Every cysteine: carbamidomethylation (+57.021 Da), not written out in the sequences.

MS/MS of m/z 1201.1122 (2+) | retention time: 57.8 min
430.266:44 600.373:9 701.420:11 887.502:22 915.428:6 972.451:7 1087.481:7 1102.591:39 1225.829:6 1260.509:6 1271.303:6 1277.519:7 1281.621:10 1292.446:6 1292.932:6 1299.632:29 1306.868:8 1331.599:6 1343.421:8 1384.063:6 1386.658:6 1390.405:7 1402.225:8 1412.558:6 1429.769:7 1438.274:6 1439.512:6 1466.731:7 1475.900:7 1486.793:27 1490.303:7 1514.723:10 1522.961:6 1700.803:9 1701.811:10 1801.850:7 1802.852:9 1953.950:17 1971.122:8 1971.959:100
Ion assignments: {"430.27": "y4", "600.37": "y6 +GI", "701.42": "y7 +T", "887.50": "y8 +W", "1102.59": "y10 +SQ", "1429.77": "y13 +DIV", "1486.79": "y14 +G", "915.43": "b8", "972.45": "b9 +G", "1087.48": "b10 +D", "1299.63": "b12 +IV", "1386.66": "b13 +S", "1514.72": "b14 +Q", "1700.80": "b15 +W", "1801.85": "b16 +T", "1971.96": "b18 +GI", "1281.62": "b12-H2O", "1953.95": "b18-H2O", "1701.81": "b15 isotope", "1802.85": "b16 isotope"}
Likeliest peptide: EVVTDEEIGDIVSQWTGIPVSK
Chance of being right: 90%
Molecular formula: C106H169N25O38
Calculated monoisotopic mass: 2400.2060 Da
Mass error: +1.6 ppm
Share of listed intensity explained: 75%
Bond coverage: 9 of 21
Source protein: Chaperone protein ClpB (clpB, Q99VB5)
Residues: 533-554
Taxon: Staphylococcus aureus
Precursor neutral mass: 2400.210 Da
Stretches of unproven order: E1-I8, I11-V12, G17-I18, P19-K22

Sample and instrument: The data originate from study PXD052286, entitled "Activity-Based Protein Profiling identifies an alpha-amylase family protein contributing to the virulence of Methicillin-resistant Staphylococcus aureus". Sample species: Staphylococcus aureus. Digestion was done with trypsin. Spectra from LTQ Orbitrap, fragmentation method CID.